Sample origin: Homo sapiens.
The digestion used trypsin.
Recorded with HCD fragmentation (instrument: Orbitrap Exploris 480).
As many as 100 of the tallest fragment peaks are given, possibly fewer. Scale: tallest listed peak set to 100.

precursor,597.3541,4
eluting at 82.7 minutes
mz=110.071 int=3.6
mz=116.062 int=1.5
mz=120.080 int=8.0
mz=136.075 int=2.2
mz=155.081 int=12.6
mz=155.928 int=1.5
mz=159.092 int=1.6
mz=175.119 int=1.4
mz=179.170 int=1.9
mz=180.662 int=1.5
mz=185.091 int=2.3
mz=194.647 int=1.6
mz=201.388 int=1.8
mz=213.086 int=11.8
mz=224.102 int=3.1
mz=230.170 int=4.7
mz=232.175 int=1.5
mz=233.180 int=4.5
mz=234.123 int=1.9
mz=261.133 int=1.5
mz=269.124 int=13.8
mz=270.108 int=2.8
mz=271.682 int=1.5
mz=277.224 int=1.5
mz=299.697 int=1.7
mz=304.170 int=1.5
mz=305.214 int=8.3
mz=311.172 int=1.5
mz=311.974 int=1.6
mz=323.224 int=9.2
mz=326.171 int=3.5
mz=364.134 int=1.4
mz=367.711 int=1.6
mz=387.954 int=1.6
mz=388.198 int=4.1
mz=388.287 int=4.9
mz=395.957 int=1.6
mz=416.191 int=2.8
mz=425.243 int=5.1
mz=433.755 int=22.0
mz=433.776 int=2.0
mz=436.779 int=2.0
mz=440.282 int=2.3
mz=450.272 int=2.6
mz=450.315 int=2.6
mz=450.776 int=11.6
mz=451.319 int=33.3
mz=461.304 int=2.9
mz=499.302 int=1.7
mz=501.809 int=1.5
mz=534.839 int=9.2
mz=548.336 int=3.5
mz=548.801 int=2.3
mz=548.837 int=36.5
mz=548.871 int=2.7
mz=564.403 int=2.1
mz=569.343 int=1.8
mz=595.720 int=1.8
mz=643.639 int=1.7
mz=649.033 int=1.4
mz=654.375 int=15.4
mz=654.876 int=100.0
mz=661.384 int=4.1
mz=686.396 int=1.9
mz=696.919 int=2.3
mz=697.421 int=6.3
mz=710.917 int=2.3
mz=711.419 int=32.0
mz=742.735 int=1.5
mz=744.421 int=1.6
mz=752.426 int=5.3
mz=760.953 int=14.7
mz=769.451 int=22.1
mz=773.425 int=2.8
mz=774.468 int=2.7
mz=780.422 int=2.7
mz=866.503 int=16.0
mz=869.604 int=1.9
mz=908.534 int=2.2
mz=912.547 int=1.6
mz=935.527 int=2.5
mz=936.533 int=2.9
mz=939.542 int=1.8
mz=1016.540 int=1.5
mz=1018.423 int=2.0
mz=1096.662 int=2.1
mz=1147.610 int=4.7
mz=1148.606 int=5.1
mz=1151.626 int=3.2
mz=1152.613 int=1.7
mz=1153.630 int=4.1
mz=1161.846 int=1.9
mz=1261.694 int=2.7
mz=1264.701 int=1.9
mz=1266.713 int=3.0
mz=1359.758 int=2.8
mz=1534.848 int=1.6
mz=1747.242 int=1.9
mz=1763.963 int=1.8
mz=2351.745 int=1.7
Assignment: [TMTpro]-M[Dioxidation]K[TMTpro]PVPDLVPGNFK[TMTpro]
Confidence: 90%
Modified residues: a TMTpro tag on the N-terminus, dioxidation on M1, a TMTpro tag on K2 and a TMTpro tag on K13 | Precursor mass error: -1.6 ppm | Protein match: Fibrinogen alpha chain (FGA, P02671) | Location: 226-238 | Organism: Homo sapiens | Neutral mass: 2385.387 Da
Peak annotations: y1+ +K[TMTpro] = 451.319 | y2++ +F = 299.697 | y4+ +GN = 769.451 | y5+ +P = 866.503 | y5++ = 433.755 | b2++ +[TMTpro]-M[Dioxidation]K[TMTpro] = 450.776 | b3++ +P = 499.302 | b4+ +V = 1096.662 | b4++ = 548.837 | b6++ +PD = 654.876 | b7++ +L = 711.419 | b8++ +V = 760.953 | y4-NH3+ = 752.426 | y5-NH3++ = 425.243 | y10-H2O++ = 686.396 | int(PG) = 155.081 | int(PD-CO) = 185.091 | int(PD) = 213.086 | int(PGN) = 269.124 | int(PDL) = 326.171 | int(PGNF) = 416.191 | Imm-F = 120.080 | whole tag = 305.214